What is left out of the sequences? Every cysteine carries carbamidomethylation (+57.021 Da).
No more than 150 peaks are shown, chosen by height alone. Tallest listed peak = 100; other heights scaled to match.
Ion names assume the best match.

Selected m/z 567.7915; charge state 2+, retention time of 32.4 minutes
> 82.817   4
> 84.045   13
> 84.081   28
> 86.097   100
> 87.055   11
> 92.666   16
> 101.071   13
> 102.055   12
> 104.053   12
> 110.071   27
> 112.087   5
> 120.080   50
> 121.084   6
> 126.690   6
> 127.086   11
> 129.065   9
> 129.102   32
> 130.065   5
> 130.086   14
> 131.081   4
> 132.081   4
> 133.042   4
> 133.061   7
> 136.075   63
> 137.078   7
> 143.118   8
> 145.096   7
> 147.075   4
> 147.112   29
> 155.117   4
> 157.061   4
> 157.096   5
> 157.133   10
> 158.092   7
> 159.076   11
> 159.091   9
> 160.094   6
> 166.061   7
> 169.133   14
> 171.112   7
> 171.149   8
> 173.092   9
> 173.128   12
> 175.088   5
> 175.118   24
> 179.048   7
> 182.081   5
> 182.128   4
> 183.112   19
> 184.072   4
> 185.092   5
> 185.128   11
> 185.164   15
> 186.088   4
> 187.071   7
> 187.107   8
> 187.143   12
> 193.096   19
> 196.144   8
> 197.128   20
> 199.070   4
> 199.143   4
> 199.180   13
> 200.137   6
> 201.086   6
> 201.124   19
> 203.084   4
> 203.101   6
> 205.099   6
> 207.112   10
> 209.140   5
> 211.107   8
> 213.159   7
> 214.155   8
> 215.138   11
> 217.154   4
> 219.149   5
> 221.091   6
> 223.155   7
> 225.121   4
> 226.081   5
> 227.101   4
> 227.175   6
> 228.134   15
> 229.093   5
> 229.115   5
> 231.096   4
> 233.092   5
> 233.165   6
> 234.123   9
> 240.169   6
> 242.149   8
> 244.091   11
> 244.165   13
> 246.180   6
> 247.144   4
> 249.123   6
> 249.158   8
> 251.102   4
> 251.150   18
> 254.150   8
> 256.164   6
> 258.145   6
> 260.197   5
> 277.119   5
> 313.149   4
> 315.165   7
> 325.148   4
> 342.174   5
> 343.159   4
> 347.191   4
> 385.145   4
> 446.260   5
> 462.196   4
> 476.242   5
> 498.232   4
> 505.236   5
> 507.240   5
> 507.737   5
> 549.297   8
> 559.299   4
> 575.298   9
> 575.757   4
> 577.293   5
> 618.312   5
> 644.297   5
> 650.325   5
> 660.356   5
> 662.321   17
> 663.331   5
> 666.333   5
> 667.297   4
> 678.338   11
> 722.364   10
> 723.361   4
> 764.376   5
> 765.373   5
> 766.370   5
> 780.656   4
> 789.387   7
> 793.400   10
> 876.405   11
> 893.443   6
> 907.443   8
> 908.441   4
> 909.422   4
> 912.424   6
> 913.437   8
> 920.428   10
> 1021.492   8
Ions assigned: 84.045 imm. E-H2O; 84.081 imm. K-NH3; 86.097 imm. L/I; 87.055 imm. N; 102.055 imm. E; 120.080 imm. F; 121.084 imm. F+i; 129.102 y1-H2O; 130.086 y1-NH3; 147.112 y1; 200.137 a2; 211.107 b2-NH3; 228.134 b2; 258.145 y2-H2O; 325.148 b3-NH3; 342.174 b3; 347.191 y3; 446.260 y4; 462.196 NAFE internal; 575.298 y5; 722.364 y6; 723.361 y6+i; 793.400 y7; 907.443 y8; 908.441 y8+i; 1021.492 y9
Top hit: LNNAFEVAEK [95%]
Molecular formula: C50H79N13O17 | Theoretical neutral mass: 1133.5717 Da | Matched intensity: 29% | Bond coverage: 8 of 9 | From protein: Alpha-actinin-4 (ACTN4, O43707) | Species: Homo sapiens | Cleavage: one end was not made by the enzyme | Residues the ladder does not order: A8-E9

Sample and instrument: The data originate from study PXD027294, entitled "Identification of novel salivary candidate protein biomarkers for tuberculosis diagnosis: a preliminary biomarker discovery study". Source species: Homo sapiens. The sample: material: saliva. Proteolysis was carried out with trypsin. Run on Q Exactive, fragmented with HCD.